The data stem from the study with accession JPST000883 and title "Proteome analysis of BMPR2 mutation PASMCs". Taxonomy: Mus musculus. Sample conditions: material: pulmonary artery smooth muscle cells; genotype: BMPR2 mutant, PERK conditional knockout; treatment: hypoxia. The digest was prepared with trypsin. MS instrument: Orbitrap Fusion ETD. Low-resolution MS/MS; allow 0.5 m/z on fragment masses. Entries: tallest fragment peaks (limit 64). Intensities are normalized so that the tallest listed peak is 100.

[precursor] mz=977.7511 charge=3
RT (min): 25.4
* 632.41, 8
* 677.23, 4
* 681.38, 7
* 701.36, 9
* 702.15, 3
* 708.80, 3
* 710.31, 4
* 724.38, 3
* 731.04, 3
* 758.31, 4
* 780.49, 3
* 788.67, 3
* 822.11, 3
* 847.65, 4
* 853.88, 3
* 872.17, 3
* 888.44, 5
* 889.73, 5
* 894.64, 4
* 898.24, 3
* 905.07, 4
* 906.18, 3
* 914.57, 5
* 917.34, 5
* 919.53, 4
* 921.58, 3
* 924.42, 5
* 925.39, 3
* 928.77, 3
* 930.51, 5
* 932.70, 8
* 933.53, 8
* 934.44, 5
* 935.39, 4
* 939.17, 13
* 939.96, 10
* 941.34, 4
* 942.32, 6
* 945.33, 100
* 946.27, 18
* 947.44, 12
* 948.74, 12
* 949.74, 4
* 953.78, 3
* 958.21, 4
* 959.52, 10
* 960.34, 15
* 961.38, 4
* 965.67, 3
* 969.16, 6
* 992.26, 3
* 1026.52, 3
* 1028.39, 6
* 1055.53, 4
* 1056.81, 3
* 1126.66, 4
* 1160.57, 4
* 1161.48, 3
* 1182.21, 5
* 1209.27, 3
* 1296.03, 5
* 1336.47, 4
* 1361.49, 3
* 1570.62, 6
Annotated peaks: p-H3PO4³⁺ = 945.33, b15²⁺ = 939.17, b10-H3PO4²⁺ = 632.41, y14 = 1570.62, y8 = 924.42, y6 = 724.38, y8 13C = 925.39, b12²⁺ = 780.49, b10 = 1361.49
Match: IERDS(+79.97)REHEEPTTSEMAEETYSPK, toss-up